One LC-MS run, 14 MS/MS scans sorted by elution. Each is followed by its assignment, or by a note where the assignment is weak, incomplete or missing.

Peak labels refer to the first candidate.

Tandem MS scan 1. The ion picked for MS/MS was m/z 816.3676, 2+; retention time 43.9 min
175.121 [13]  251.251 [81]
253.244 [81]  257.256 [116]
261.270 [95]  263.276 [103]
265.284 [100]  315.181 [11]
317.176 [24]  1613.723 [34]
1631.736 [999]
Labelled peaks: y1 +R at 175.12 | precursor at 1631.74
Peptide call: [+304.2071]-SQSSWGC[+57.0215]GESSR, about even

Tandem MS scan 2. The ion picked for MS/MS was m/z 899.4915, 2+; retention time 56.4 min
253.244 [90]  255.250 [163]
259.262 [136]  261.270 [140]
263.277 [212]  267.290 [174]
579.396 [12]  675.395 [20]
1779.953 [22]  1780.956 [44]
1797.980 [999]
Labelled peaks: b3 +[+304.2071]-LEQ at 675.40 | precursor at 1797.98
Peptide call: [+304.2071]-LEQQC[+57.0215]QQQK[+304.2071], about even

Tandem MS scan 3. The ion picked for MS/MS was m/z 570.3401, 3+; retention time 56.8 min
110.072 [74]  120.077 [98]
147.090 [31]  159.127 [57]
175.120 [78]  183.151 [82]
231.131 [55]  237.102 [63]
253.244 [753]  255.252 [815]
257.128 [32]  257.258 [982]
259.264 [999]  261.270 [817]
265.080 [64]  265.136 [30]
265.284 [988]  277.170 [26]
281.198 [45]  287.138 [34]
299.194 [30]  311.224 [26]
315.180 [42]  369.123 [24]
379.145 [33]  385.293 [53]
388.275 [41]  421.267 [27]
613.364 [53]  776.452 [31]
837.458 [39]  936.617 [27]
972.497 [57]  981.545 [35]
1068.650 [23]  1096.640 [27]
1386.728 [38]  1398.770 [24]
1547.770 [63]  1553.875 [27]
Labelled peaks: y1 +R at 175.12 | y5 at 613.36 | y8 +AQC[+57.0215] at 972.50 | b3 +[+304.2071]-K[+304.2071]AQ at 936.62 | b4 +C[+57.0215] at 1096.64 | y2-NH3 at 287.14 | a4 at 1068.65
Peptide call: [+304.2071]-K[+304.2071]AQC[+57.0215]PIVER, highly likely
Error: +2.0 ppm
Organism: Cricetulus griseus
Residues the ladder does not order: A2-Q3, P5-E8

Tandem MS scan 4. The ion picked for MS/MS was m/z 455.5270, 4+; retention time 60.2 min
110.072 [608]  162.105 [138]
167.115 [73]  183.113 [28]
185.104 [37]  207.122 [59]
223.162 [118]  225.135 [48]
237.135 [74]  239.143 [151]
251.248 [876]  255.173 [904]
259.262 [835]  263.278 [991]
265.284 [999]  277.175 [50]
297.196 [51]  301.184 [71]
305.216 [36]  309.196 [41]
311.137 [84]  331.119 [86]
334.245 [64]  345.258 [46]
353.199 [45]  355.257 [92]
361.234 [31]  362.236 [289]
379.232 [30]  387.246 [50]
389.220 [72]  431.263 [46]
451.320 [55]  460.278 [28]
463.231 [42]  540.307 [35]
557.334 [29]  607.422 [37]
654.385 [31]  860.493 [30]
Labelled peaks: y1 +K[+304.2071] at 451.32 | b1 +[+304.2071]-G at 362.24 | a1 at 334.25 | Imm-H at 110.07 | tag ion at 305.22
Peptide call: [+304.2071]-GPPPRPHLDPK[+304.2071], about even

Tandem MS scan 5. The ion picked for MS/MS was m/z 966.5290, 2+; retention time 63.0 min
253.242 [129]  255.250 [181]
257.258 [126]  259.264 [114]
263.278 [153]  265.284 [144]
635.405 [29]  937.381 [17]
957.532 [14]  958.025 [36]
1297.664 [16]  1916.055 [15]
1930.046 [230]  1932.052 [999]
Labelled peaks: y3 +PSK[+304.2071] at 635.41 | b10 at 1297.66 | precursor-H2O 2+ at 957.53 | precursor-NH3 2+ at 958.03 | precursor at 1932.05
Peptide call: [+304.2071]-SSSQSSTSQLPSK[+304.2071], about even

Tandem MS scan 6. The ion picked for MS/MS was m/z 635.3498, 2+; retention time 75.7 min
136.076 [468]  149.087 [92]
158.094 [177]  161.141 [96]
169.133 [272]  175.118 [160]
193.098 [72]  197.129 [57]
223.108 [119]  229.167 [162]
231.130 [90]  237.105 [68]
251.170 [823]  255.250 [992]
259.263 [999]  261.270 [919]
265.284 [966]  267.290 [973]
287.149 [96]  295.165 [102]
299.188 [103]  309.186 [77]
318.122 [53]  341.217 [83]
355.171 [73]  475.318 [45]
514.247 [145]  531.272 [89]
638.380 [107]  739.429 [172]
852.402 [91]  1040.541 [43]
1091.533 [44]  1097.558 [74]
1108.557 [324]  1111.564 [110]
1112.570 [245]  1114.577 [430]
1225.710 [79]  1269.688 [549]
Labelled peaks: y1 +R at 175.12 | y4 +PVC[+57.0215] at 531.27 | y7 +GYT at 852.40 | b2 +[+304.2071]-LG at 475.32 | b3 +Y at 638.38 | b4 +T at 739.43 | y1-NH3 at 158.09 | y2-NH3 at 318.12 | y4-NH3 at 514.25 | precursor at 1269.69 | Imm-Y at 136.08
Peptide call: [+304.2071]-LGYTPVC[+57.0215]R, highly likely
Error: -1.7 ppm
Residues the ladder does not order: P5-C7

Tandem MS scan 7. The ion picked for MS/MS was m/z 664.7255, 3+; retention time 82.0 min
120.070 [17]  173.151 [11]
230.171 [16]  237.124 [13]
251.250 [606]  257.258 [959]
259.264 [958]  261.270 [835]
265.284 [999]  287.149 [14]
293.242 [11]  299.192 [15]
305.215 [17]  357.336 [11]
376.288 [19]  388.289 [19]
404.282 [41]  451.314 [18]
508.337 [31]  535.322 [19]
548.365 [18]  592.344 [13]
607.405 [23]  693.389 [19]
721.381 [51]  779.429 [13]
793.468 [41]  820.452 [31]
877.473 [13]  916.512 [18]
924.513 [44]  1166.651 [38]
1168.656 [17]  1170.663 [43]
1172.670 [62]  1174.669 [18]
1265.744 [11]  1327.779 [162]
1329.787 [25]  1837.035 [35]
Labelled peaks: y1 +K[+304.2071] at 451.31 | tag ion at 305.22
Peptide call: [+304.2071]-ENLK[+304.2071]DTMTK[+304.2071], about even
Likely also present: [+304.2071]-VMGEVGK[+304.2071] (2+, m/z 664.40): b2 at 535.32 | b3 at 592.34 | b5 at 820.45 | b6 at 877.47 | y6 at 924.51

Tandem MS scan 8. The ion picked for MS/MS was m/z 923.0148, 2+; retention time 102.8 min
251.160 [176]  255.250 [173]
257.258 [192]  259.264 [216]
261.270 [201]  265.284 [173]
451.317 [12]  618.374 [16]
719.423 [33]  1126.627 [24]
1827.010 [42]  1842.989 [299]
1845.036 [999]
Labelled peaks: y1 +K[+304.2071] at 451.32 | y7 at 1126.63 | b3 +[+304.2071]-AEI at 618.37 | b4 +T at 719.42 | precursor at 1845.04
Peptide call: [+304.2071]-AEITPMYGVQK[+304.2071], highly likely
Error: -11.5 ppm
Organism: Cricetulus griseus
Residues the ladder does not order: A1-I3, P5-Q10

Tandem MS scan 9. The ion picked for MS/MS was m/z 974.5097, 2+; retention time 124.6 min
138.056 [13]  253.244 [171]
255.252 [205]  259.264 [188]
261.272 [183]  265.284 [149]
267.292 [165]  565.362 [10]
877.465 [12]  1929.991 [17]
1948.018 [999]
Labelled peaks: y2 +NK[+304.2071] at 565.36 | b5 at 877.47 | precursor at 1948.02
Peptide call: [+304.2071]-EQLSDMMMINK[+304.2071], about even

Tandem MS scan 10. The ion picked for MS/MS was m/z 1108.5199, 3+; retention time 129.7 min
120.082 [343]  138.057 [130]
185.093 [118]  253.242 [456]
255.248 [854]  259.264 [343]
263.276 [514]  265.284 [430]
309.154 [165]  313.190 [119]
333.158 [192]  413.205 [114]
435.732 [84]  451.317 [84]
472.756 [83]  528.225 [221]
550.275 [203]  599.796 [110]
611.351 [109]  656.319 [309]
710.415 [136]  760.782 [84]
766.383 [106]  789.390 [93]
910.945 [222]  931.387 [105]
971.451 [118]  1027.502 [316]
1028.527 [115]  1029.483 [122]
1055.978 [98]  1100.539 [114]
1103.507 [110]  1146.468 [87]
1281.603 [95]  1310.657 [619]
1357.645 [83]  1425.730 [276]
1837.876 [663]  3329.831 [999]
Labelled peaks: y1 +K[+304.2071] at 451.32 | y2 +C[+57.0215] at 611.35 | y3 +V at 710.42 | y4 2+ +C[+57.0215] at 435.73 | y6 +AS at 1028.53 | y9 +PGQ at 1310.66 | y14 at 1837.88 | b4 at 766.38 | b7 +GFG at 1027.50 | b10 +AVC[+57.0215] at 1357.65 | y14-NH3 2+ at 910.95 | internal GFGA at 333.16 | internal EPSV at 413.21 | Imm-F at 120.08
Peptide call: [+304.2071]-GMLC[+57.0215]GFGAVC[+57.0215]EPSVEDPGQASC[+57.0215]VC[+57.0215]K[+304.2071], highly likely
Error: -0.9 ppm
Residues the ladder does not order: G1-C4, G5-G7, A8-C10, P12-D16, P17-Q19, A20-S21

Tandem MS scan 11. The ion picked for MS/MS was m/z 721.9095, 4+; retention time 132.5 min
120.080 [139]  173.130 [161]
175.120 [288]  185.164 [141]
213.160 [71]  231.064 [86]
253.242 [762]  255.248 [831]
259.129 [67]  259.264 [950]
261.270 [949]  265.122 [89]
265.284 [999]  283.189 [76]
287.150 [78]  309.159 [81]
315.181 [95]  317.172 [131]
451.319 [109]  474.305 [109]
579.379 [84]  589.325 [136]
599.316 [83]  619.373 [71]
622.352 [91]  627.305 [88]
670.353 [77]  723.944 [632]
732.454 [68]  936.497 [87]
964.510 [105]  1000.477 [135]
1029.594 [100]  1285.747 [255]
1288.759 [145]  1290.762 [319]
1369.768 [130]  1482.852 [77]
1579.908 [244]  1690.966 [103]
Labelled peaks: y1 +R at 175.12 | y5 at 627.31 | y10 at 1369.77 | y11 +L at 1482.85 | y12 +P at 1579.91 | b3 +[+304.2071]-M[+15.9949]GL at 622.35 | b6 +VDQ at 964.51
Peptide call: [+304.2071]-M[+15.9949]GLVDQLVEPLGPGVK[+304.2071]PPEER, highly likely
Error: +2.2 ppm
Organism: Cricetulus griseus
Residues the ladder does not order: M1-L3, V4-Q6, L7-E9, G12-K16, P17-E20

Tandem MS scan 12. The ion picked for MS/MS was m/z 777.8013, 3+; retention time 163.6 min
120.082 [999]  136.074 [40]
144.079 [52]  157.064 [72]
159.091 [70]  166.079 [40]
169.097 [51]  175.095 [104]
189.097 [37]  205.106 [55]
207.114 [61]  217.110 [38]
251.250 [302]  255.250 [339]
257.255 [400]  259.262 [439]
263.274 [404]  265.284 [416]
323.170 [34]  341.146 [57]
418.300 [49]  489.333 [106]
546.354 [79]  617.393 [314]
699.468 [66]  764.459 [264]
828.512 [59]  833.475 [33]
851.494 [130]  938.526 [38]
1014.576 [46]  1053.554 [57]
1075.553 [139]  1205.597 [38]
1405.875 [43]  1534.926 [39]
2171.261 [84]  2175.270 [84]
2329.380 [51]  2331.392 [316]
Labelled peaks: b1 +[+304.2071]-L at 418.30 | b7 at 1405.88 | b8 +E at 1534.93 | precursor at 2331.39
Peptide call: [+304.2071]-LK[+304.2071]EAELLEPLMPAIR, about even
Likely also present: [+304.2071]-LAGAFSSDTSFF (2+, m/z 777.39): b2 at 489.33 | b3 at 546.35 | b4 at 617.39 | b5 at 764.46 | b6 at 851.49 | b7 at 938.53 | b8 at 1053.55

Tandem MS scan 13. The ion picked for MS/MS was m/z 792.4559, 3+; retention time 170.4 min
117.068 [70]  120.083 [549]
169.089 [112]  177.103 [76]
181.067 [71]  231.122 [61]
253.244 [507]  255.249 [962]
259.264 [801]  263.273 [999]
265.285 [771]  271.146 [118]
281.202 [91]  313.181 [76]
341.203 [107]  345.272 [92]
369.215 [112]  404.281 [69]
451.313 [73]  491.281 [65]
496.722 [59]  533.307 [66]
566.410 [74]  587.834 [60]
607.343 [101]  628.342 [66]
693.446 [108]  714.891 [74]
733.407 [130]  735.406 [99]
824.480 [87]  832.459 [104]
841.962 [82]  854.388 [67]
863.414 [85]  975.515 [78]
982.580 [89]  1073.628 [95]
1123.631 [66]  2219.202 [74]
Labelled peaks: y1 +K[+304.2071] at 451.31 | y3 +EL at 693.45 | y4 +M at 824.48 | y7 +ADL at 1123.63 | b1 +[+304.2071]-V at 404.28 | b4 +MAE at 735.41 | b5 +P at 832.46
Peptide call: [+304.2071]-VMAEPIPLPADLMELK[+304.2071], highly likely
Error: -1.8 ppm
Residues the ladder does not order: M2-E4, I6-P9, A10-L12, E14-L15

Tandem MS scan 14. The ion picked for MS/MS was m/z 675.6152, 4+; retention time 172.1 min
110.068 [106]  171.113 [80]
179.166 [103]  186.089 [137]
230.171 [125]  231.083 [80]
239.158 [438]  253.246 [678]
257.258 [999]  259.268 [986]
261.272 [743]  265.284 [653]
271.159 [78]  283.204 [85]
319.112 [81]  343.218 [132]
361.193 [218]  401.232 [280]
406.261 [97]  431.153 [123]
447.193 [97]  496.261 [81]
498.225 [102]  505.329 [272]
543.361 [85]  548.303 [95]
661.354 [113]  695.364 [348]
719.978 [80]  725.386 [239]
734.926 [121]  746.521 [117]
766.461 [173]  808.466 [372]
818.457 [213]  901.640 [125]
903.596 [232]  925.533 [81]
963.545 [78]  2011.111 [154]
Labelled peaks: y4 at 766.46 | b1 +[+304.2071]-T at 406.26 | b2 +V at 505.33 | b5 +PTD at 818.46
Peptide call: [+304.2071]-TVPTDINFANAVSDALDSLK[+304.2071], about even

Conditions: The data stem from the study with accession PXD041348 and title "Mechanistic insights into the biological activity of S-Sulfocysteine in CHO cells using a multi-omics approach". The sample originates from Cricetulus griseus. Sample conditions: run type: fraction series; strain: CHO-K1 GS; material: cells; extract: tryptic peptides, high pH reversed-phase fraction; fraction: fraction 3. The digestion used trypsin. The instrument used was timsTOF Pro.